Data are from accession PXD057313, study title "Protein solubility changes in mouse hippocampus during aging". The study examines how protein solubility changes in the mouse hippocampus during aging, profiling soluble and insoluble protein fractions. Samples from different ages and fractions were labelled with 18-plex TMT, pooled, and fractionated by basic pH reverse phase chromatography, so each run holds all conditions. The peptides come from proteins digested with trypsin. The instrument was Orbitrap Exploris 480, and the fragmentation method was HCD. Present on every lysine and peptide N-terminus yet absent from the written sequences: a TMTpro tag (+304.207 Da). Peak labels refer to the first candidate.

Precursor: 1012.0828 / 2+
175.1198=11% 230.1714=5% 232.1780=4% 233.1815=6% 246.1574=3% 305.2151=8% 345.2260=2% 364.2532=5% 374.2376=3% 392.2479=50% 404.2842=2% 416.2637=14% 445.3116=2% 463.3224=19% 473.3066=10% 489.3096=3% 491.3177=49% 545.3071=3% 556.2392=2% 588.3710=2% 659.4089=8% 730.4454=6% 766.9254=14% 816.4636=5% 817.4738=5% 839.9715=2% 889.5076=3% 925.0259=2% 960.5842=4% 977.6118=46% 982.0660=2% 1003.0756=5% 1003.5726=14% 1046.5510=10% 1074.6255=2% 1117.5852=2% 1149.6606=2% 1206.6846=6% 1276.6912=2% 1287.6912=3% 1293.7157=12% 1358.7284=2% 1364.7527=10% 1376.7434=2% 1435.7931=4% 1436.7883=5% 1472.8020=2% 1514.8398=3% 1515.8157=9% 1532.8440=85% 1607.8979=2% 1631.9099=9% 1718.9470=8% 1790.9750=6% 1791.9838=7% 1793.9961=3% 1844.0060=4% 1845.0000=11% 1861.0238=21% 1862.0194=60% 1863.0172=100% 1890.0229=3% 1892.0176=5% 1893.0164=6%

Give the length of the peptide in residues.
The peptide has 15 residues.

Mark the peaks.
y1 175.1198
y2 246.1574
cleaved tag 305.2151
y3 345.2260
a1 364.2532
b1 392.2479
y4 416.2637
a2 463.3224
b2-H2O 473.3066
b2 491.3177
y5 545.3071
b3 588.3710
b4 659.4089
b5 730.4454
y13++ 766.9254
y14++ 816.4636
b6 817.4738
b12++ 839.9715
b13++ 889.5076
b14++ 925.0259
y6-NH3 960.5842
y6 977.6118
prec-H2O++ 1003.0756
prec-NH3++ 1003.5726
b9 1046.5510
y7-H2O 1074.6255
y8 1149.6606
y9 1206.6846
y10-NH3 1276.6912
y10 1293.7157
y11 1364.7527
y12 1435.7931
y12 isotope 1436.7883
y13-H2O 1514.8398
y13-NH3 1515.8157
y13 1532.8440
b11 1607.8979
y14 1631.9099

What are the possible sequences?
SVPAASGGDKEAVAR - near certain

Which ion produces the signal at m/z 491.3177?
m/z: 491.3177 | Ion: b2 | Description: the first 2 residues (SV), charge 1+

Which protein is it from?
Neurabin-2 (Ppp1r9b, Q6R891), residues 154 to 168.

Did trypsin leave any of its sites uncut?
Missed cleavage count: 1; located after K10.